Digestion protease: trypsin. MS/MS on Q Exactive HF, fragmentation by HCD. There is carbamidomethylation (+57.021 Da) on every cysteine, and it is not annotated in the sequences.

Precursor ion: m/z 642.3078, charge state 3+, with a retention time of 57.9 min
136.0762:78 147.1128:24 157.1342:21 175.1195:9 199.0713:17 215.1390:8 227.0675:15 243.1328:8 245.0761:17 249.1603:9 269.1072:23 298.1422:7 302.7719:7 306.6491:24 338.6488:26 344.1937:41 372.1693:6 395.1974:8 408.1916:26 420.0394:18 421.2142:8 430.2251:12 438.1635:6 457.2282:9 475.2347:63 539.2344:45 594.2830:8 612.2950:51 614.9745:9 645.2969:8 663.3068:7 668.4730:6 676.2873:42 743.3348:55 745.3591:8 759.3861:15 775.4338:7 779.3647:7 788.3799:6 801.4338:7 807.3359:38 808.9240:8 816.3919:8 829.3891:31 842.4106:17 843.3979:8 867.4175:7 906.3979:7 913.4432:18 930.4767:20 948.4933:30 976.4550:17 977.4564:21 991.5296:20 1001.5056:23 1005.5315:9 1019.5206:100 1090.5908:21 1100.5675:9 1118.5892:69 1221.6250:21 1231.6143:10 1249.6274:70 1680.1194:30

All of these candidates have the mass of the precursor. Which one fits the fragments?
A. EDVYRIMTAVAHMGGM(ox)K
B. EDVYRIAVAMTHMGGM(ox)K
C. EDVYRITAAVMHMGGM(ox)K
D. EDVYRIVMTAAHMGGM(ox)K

Final answer: C, EDVYRITAAVMHMGGM(ox)K. Matches among the b and y ions: 9 for A, 9 for B, 14 for C and 9 for D.

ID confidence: 99%
Interpreted peaks: 136.0762 (immonium Y); 147.1128 (y1); 215.1390 (int(IT)); 227.0675 (b2-H2O); 245.0761 (b2); 269.1072 (int(MH)); 306.6491 (y6-CH4SO 2+); 338.6488 (y6 2+); 344.1937 (y4-CH4SO); 408.1916 (y4); 430.2251 (b7-H2O 2+); 475.2347 (y5-CH4SO); 539.2344 (y5); 612.2950 (y6-CH4SO); 645.2969 (b5-H2O); 663.3068 (b5); 676.2873 (y6); 743.3348 (y7-CH4SO); 779.3647 (b14-NH3 2+); 807.3359 (y7); 816.3919 (b15 2+); 906.3979 (y8); 913.4432 (y9-CH4SO); 930.4767 (b8-H2O); 948.4933 (b8); 1001.5056 (b9-H2O); 1019.5206 (b9); 1090.5908 (a10); 1100.5675 (b10-H2O); 1118.5892 (b10); 1221.6250 (a11); 1231.6143 (b11-H2O); 1249.6274 (b11)